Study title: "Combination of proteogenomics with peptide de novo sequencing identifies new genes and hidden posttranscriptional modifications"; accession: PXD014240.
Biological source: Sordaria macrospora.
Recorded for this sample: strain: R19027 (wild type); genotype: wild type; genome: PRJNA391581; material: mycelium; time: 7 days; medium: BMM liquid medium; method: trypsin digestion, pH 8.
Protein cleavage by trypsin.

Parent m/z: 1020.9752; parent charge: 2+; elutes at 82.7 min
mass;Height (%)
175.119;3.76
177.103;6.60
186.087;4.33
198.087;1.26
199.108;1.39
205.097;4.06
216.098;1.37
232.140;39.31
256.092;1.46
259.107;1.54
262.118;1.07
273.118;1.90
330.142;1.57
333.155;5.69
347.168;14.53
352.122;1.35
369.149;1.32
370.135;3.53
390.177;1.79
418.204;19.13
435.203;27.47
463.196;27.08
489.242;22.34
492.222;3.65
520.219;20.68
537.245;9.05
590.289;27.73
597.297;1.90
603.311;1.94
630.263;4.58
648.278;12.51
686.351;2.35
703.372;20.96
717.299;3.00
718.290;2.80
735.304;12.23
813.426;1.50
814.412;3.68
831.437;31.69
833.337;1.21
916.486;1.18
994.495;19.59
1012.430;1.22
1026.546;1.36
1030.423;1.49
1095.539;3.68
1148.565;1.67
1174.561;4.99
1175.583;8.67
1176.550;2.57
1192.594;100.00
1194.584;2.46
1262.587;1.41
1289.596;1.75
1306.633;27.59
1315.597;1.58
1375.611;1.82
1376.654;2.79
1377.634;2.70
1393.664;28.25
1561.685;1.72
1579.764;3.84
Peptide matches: {"[Gln->pyro-Glu]-QFGFGQSNPTYQLTAADGR": "firm"}
Mods: cyclisation to pyroglutamate on the N-terminus; Calculated mass: 2039.9337 Da; Explained intensity: 89%; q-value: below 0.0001; From protein: Aminoglycoside phosphotransferase domain-containing protein (SMACR_00446, A0A8S8ZSL1); Location: 33-51
Fragment annotation:
  175.119 y1
  177.103 internal FG-CO
  186.087 internal GQ
  198.087 internal QS-H2O
  199.108 internal PT
  205.097 internal FG
  216.098 internal QS
  232.140 y2
  259.107 b2
  262.118 internal GFG
  273.118 internal GQS
  330.142 y3-NH3
  333.155 internal FGQ
  347.168 y3
  390.177 internal GFGQ
  418.204 y4
  435.203 a4
  463.196 b4
  489.242 y5
  492.222 a5
  520.219 b5
  590.289 y6
  603.311 internal PTYQL
  630.263 b6-H2O
  648.278 b6
  686.351 y7-NH3
  703.372 y7
  717.299 b7-H2O
  735.304 b7
  813.426 y8-H2O
  814.412 y8-NH3
  831.437 y8
  994.495 y9
  1030.423 b10-NH3
  1095.539 y10
  1192.594 y11
  1306.633 y12
  1376.654 y13-NH3
  1393.664 y13